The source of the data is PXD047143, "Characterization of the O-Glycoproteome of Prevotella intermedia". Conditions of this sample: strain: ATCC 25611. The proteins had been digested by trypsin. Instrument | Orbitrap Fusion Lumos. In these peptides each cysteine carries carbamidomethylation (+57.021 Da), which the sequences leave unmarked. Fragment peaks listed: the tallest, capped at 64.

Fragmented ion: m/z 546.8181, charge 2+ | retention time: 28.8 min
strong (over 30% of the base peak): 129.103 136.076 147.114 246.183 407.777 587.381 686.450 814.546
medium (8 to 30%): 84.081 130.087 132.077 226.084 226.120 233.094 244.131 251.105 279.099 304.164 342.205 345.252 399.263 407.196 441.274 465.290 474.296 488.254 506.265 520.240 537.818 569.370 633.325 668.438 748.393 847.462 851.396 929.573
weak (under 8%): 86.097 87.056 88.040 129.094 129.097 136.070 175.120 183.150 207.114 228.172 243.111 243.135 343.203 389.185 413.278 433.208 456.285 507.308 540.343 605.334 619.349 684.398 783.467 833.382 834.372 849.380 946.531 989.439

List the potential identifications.
#1 YDKVLEVVK - 0.99

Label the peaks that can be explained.
y1 147.114
y2 246.183
y3 345.252
y4 474.296
y5 587.381
y6 686.450
y7 814.546
y7 2+ 407.777
y8 929.573
y8 2+ 465.290
b2 279.099
b3 407.196
b4 506.265
b5 619.349
b6 748.393
b7 847.462
b8 946.531
y1-H2O 129.103
y1-NH3 130.087
y2-H2O 228.172
y4-H2O 456.285
y5-H2O 569.370
y6-H2O 668.438
y7-NH3 2+ 399.263
b3-H2O 389.185
b4-H2O 488.254
a2 251.105
parent-H2O 2+ 537.818
LE internal 243.135
DK internal 244.131
VLE internal 342.205
DKV internal 343.203
VLEV internal 441.274
immonium K-NH3 84.081
immonium L/I 86.097
immonium D 88.040
immonium Y 136.076